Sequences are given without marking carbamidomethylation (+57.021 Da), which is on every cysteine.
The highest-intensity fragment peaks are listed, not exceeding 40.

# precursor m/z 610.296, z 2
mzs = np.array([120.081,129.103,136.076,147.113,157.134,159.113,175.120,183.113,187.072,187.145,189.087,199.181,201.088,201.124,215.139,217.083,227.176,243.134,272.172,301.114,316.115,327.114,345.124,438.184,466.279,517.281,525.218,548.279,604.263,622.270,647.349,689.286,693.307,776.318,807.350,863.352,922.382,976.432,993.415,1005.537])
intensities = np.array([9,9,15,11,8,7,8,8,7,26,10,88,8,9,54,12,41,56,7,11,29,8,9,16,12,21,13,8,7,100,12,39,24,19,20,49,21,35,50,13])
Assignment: LLADNAPSCMK - high, 99%
Mods: only the fixed ones
Explained intensity: 48%
Backbone bonds with an ion: 8 of 10
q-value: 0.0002
Peak assignments: 622.27 = y5, 199.18 = a2, 993.42 = y9, 227.18 = b2, 693.31 = y6, 922.38 = y8, 807.35 = y7, 438.18 = y3, 525.22 = y4, 147.11 = y1, 301.11 = internal ADN, 345.12 = internal PSC, 129.10 = y1-H2O, 327.11 = internal PSC-H2O, 604.26 = y5-H2O, 187.07 = internal AD

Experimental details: In terms of species, the sample is from Arabidopsis thaliana. Proteolysis: trypsin. Mass spectrometer: Q Exactive. Fragmentation method: HCD.